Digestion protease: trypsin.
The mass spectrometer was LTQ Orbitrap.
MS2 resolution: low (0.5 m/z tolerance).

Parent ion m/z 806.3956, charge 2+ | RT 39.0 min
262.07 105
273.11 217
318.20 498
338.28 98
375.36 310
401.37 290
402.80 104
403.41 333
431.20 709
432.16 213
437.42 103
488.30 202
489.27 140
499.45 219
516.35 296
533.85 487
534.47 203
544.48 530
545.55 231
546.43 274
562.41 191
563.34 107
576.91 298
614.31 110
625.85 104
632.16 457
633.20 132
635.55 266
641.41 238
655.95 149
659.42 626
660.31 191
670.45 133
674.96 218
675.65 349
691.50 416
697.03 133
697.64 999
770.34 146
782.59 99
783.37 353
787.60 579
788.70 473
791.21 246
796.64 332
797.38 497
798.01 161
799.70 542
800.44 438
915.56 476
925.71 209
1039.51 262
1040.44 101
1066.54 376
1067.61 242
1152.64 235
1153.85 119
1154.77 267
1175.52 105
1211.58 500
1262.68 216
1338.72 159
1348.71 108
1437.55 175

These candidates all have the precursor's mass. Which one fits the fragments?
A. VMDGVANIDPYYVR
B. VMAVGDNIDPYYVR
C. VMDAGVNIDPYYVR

B, peptide VMAVGDNIDPYYVR. b and y ions that find a matching peak: 11 for A, 14 for B and 10 for C.

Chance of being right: 99%
Peak annotations: 401.37: b(4); 437.42: y(3); 655.95: y(11)^2; 670.45: b(7)-17; 691.50: y(12)^2; 697.64: y(5); 782.59: b(8)-18; 797.38: precursor-18^2; 800.44: b(8); 915.56: b(9); 925.71: y(7); 1039.51: y(8); 1040.44: y(8) 13C; 1154.77: y(9); 1175.52: b(11); 1211.58: y(10); 1338.72: b(12)